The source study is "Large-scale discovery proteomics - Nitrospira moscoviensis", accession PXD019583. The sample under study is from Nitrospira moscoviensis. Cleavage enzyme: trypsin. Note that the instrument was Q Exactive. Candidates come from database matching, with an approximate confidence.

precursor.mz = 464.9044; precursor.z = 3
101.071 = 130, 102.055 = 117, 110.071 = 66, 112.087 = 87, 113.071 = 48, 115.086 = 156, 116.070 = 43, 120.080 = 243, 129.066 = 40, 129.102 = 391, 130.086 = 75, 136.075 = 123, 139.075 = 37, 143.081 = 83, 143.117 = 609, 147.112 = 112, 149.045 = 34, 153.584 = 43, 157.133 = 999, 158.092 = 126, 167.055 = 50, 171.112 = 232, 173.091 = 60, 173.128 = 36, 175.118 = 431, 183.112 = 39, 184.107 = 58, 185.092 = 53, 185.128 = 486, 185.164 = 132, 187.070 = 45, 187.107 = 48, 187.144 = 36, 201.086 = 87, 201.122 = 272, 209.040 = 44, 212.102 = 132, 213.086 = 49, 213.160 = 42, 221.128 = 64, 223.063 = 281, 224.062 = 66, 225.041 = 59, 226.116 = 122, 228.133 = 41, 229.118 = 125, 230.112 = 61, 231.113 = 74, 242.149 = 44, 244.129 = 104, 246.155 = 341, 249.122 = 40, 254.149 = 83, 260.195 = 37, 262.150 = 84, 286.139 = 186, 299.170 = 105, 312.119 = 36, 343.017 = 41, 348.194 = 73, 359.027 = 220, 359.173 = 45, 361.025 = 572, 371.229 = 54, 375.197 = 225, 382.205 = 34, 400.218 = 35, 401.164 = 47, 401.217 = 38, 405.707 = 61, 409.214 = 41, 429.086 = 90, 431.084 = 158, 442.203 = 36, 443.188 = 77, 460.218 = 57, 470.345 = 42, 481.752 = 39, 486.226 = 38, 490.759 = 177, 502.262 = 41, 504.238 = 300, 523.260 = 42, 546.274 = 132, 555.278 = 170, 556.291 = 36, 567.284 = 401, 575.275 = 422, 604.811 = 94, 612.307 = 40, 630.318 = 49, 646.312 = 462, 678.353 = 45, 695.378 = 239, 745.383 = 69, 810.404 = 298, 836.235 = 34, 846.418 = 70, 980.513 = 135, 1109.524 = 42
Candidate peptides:
- AVQTFTVAAEEAR (fairly high)
PTMs: none
Molecular formula: C60H97N17O21
Bonds covered: 10 of 12
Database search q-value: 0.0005
Protein's organism: Nitrospira moscoviensis
Stretches of unproven order: A1-V2, F5-T6
Interpreted peaks:
ion	m/z
imm. Q	101.071
imm. E	102.055
imm. R-NH3	112.087
imm. F	120.080
a2	143.117
y1-NH3	158.092
b2	171.112
y1	175.118
internal VAA	242.149
y2	246.155
b3	299.170
y3	375.197
b4-H2O	382.205
b4	400.218
internal AAEE	401.164
y4-H2O	486.226
y4	504.238
y5	575.275
b6-H2O	630.318
y6	646.312
y7	745.383